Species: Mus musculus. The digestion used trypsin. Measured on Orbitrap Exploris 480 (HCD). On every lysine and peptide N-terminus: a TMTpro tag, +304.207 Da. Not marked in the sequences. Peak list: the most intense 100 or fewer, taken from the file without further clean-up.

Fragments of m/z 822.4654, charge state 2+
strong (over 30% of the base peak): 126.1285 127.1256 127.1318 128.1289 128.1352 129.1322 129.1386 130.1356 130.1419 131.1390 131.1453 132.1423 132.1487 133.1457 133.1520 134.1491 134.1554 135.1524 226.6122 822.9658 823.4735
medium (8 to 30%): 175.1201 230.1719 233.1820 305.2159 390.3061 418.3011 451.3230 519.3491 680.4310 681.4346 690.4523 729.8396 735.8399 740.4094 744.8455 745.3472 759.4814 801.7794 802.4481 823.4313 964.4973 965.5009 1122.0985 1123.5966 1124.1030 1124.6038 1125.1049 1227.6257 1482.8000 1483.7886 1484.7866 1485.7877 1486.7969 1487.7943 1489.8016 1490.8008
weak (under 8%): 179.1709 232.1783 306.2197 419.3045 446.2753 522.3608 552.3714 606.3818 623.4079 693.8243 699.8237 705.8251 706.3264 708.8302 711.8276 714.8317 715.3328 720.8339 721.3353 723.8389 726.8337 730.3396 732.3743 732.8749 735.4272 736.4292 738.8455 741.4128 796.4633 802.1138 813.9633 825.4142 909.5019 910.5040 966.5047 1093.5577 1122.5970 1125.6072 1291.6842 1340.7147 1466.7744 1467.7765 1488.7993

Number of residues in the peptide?
11 amino acid residues.

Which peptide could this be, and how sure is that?
- ITSEGGDGATK - firm

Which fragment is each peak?
| m/z | ion |
|---|---|
| 451.3230 | y1+ |
| 552.3714 | y2+ |
| 623.4079 | y3+ |
| 680.4310 | y4+ |
| 909.5019 | y7+ |
| 418.3011 | b1+ |
| 519.3491 | b2+ |
| 606.3818 | b3+ |
| 735.4272 | b4+ |
| 964.4973 | b7+ |
| 390.3061 | a1+ |
| 305.2159 | whole tag |
| 126.1285 | reporter |
| 127.1256 | reporter |
| 127.1318 | reporter |
| 128.1289 | reporter |
| 128.1352 | reporter |
| 129.1322 | reporter |
| 129.1386 | reporter |
| 130.1356 | reporter |
| 130.1419 | reporter |
| 131.1390 | reporter |
| 131.1453 | reporter |
| 132.1423 | reporter |
| 132.1487 | reporter |
| 133.1457 | reporter |
| 133.1520 | reporter |
| 134.1491 | reporter |
| 134.1554 | reporter |
| 135.1524 | reporter |
| 306.2197 | whole tag M+1 |
| 419.3045 | b1+ M+1 |
| 681.4346 | y4+ M+1 |
| 736.4292 | b4+ M+1 |
| 910.5040 | y7+ M+1 |

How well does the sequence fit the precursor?
The calculated m/z equals 822.4584; accordingly, the error equals +8.5 ppm.

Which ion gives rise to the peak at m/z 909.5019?
m/z 909.5019 is due to y7+, that is, the last 7 residues (GGDGATK), charge 1+.

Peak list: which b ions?
b1, b2, b3, b4 and b7.